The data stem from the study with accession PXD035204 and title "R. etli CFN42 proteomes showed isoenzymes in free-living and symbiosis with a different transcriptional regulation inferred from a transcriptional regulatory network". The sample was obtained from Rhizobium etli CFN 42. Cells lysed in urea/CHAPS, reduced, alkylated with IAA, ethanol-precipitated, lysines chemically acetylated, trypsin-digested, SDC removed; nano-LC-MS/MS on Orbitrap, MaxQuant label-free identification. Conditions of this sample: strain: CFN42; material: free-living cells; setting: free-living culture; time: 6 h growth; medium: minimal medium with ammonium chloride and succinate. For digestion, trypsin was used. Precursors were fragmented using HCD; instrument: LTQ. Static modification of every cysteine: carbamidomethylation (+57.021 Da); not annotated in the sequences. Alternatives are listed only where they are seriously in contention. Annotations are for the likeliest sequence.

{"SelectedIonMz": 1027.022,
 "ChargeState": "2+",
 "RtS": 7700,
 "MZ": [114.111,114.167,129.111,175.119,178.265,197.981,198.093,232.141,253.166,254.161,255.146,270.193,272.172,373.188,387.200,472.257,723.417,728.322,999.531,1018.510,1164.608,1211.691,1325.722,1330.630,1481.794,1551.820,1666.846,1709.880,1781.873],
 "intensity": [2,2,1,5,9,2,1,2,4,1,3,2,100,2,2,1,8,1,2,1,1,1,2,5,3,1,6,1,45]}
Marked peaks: 175.119 [y1]; 272.172 [y2]; 387.200 [y3]; 728.322 [y6]; 1330.630 [y11]; 270.193 [b2]; 723.417 [b6]; 999.531 [b8]; 1211.691 [b10]; 1325.722 [b11]; 1551.820 [b13]; 1666.846 [b14]; 1781.873 [b15]; 254.161 [y2-H2O]; 255.146 [y2-NH3]; 253.166 [b2-NH3]; 1018.510 [parent-NH3++]
Peptide call: IRPLQDFEVINPEDDPR
Confidence in the match: 99%
Next best: none
Modified residues: none
Molecular formula: C90H141N25O30
Monoisotopic mass: 2052.0276 Da
Cleavages seen: 9 of 16
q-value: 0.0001
From protein: Malate dehydrogenase (Oxaloacetate decarboxylating) (NADP+) protein (dme, Q2K7Q1)
Location: 503-519
Residues whose order the peaks leave open: I1-R2, P3-D6, F7-E8, V9-I10, P12-E13